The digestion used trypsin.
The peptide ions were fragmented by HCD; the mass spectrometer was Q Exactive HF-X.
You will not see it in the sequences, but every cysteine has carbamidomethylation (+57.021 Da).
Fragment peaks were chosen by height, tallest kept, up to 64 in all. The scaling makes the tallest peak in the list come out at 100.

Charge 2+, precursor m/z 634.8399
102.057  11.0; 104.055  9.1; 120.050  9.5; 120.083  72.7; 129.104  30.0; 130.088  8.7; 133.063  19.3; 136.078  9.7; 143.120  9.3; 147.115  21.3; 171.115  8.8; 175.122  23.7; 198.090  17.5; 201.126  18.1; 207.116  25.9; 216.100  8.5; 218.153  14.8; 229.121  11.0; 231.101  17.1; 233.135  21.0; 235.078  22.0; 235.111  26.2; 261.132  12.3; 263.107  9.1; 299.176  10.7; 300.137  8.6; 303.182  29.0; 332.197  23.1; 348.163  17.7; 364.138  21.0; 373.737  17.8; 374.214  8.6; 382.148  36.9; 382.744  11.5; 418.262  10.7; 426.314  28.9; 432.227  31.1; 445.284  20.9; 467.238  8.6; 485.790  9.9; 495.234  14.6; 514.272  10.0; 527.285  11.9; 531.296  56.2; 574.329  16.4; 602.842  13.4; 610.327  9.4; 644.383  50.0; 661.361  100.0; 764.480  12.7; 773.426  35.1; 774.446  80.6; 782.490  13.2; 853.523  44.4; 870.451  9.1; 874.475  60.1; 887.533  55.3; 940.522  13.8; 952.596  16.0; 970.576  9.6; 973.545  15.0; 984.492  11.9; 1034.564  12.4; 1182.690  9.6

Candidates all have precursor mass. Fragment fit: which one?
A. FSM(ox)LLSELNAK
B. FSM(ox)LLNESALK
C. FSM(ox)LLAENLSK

It is A, FSM(ox)LLSELNAK.

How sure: 99%
Peaks accounted for: E immonium (102.057) | M immonium (104.055) | F immonium (120.083) | y1-H2O (129.104) | y1-NH3 (130.088) | y1 (147.115) | y2-NH3 (201.126) | a2 (207.116) | y2 (218.153) | internal-M(ox)L-CO (233.135) | internal-SM(ox) (235.078) | b2 (235.111) | internal-M(ox)L (261.132) | internal-LNA (299.176) | y3 (332.197) | internal-SM(ox)L (348.163) | b3-H2O (364.138) | internal-M(ox)LL (374.214) | b3 (382.148) | y4 (445.284) | a4 (467.238) | b4 (495.234) | y5 (574.329) | p-CH4SO^2 (602.842) | y6 (661.361) | y7 (774.446) | y8 (887.533) | y9-CH4SO (970.576) | y9 (1034.564)